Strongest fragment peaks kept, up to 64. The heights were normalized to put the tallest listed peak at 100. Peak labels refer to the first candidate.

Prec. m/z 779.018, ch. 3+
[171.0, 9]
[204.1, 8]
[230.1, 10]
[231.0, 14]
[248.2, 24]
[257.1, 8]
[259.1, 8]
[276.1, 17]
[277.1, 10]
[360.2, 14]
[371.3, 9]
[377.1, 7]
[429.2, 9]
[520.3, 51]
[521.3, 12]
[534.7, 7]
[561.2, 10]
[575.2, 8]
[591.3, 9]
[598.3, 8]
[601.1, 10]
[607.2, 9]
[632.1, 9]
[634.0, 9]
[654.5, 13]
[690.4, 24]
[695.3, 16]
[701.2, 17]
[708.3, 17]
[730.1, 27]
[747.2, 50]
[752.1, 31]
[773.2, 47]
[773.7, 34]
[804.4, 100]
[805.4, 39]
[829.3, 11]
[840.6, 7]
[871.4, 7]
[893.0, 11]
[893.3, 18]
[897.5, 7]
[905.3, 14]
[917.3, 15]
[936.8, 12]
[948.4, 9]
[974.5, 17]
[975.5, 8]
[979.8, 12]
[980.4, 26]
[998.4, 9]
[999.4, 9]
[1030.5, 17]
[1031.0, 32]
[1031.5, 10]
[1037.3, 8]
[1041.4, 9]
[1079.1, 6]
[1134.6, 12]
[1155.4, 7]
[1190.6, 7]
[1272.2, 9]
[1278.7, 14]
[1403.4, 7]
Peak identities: 520.3 (y6) | 690.4 (y8 +GI) | 747.2 (y9 +G) | 804.4 (y10 +G) | 917.3 (y11 +I) | 974.5 (y12 +G) | 1134.6 (y13 +C(+57.02)) | 1278.7 (y15 +GS) | 893.3 (y19 2+) | 980.4 (y21 2+ +SS) | 1030.5 (y22 2+ +T) | 276.1 (b2 +QF) | 377.1 (b3 +T) | 840.6 (y18-H2O 2+) | 259.1 (b2-NH3) | 360.2 (b3-NH3) | 708.3 (b7-NH3) | 248.2 (a2) | 936.8 (y20 2+ or b19 2+) | 773.2 (precursor-H2O 3+) | 521.3 (y6 iso1) | 805.4 (y10 iso1) | 975.5 (y12 iso1)
Peptide: QFTSSSSM(+15.99)K(+57.02)GSC(+57.02)GIGGGIGGGSSR
Estimated probability: 70%
Measured neutral mass: 2334.032 Da

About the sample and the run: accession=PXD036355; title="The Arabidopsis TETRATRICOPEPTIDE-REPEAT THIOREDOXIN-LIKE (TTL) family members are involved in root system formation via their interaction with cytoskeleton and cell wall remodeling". Sample organism: Arabidopsis thaliana. Protease for the digest: trypsin. Mass spectrometer used: Orbitrap Fusion. Expect fragment mass errors of up to 0.5 m/z.